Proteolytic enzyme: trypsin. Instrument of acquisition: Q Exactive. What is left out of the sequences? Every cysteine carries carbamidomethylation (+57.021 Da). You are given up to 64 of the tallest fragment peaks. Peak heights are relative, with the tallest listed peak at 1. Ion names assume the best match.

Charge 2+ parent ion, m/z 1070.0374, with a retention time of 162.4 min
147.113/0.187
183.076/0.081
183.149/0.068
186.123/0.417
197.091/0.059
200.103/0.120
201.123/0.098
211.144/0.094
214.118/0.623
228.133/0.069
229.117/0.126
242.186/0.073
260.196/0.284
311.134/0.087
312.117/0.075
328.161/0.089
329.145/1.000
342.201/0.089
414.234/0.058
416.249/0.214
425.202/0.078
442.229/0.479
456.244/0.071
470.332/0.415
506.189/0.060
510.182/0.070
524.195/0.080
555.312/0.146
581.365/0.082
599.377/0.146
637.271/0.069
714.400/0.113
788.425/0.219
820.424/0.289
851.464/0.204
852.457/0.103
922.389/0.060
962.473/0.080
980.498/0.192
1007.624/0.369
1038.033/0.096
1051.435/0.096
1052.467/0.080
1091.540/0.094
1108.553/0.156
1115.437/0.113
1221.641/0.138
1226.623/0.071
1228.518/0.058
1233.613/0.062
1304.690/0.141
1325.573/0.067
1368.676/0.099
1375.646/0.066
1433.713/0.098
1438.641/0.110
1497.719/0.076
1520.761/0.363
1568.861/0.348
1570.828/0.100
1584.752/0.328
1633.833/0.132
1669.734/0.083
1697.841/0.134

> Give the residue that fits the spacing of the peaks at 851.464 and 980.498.
It works out to 129.034, which fits glutamate (E) (residue mass 129.043).

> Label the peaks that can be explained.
[(147.113, "y1 +K"), (260.196, "y2 +L"), (470.332, "y4 +PI"), (599.377, "y5 +E"), (714.400, "y6 +D"), (851.464, "y7 +H"), (980.498, "y8 +E"), (1108.553, "y9 +Q"), (1221.641, "y10 +L"), (1368.676, "y11 +M(ox)"), (1497.719, "y12 +E"), (1584.752, "y13 +S"), (1697.841, "y14 +L"), (214.118, "b2 +NV"), (329.145, "b3 +D"), (442.229, "b4 +L"), (555.312, "b5 +L"), (1669.734, "b14"), (242.186, "y2-H2O"), (581.365, "y5-H2O"), (1091.540, "y9-NH3"), (1520.761, "y13-CH4SO"), (1633.833, "y14-CH4SO"), (197.091, "b2-NH3"), (311.134, "b3-H2O"), (312.117, "b3-NH3"), (425.202, "b4-NH3"), (186.123, "a2"), (414.234, "a4"), (1038.033, "prec-CH4SO²⁺"), (183.149, "internal PI-CO"), (201.123, "internal LS"), (211.144, "internal PI"), (229.117, "internal DL"), (342.201, "internal DLL")]

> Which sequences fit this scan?
1. NVDLLSEM(ox)LQEHDEPILK: 0.99

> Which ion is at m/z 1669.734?
The peak at m/z 1669.734 comes from b14, that is, the first 14 residues (NVDLLSEMLQEHDE), charge 1+.

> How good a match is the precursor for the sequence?
That is an error of +1.7 ppm, since the calculated m/z is 1070.0355.